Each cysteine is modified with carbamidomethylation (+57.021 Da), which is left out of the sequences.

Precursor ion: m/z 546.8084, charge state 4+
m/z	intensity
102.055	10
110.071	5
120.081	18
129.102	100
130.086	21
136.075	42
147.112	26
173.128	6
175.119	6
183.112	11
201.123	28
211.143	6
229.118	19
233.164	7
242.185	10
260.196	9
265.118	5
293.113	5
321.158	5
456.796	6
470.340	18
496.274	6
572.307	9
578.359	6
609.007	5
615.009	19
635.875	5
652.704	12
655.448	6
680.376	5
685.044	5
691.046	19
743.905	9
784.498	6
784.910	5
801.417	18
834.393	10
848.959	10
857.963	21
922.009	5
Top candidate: LDIKLDSEDKDKEGKPLLK - high, 99%
Chemical formula: C96H166N24O33
Theoretical neutral mass: 2183.2049 Da
Mass error: -0.2 ppm
Backbone bonds with an ion: 12 of 18
Taxon: Homo sapiens
Residues whose order the peaks leave open: K4-L5, S7-E8, K10-D11, G14-L17
Ion assignments:
imm E	102.06
y(1)-H2O	129.10
y(1)-NH3	130.09
y(1)	147.11
a(2)	201.12
internal PL	211.14
b(2)	229.12
y(2)-H2O	242.19
y(2)	260.20
y(8)²⁺	456.80
y(13)³⁺	496.27
y(10)²⁺	578.36
y(16)³⁺	615.01
y(11)²⁺	635.88
y(17)³⁺	652.70
y(6)	655.45
y(18)³⁺	691.05
y(13)²⁺	743.91
y(7)	784.50
y(14)²⁺	801.42
y(15)-H2O²⁺	848.96
y(16)²⁺	922.01

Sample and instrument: Species sampled: Homo sapiens. Protein digestion was performed with trypsin. Fragmentation mode: HCD.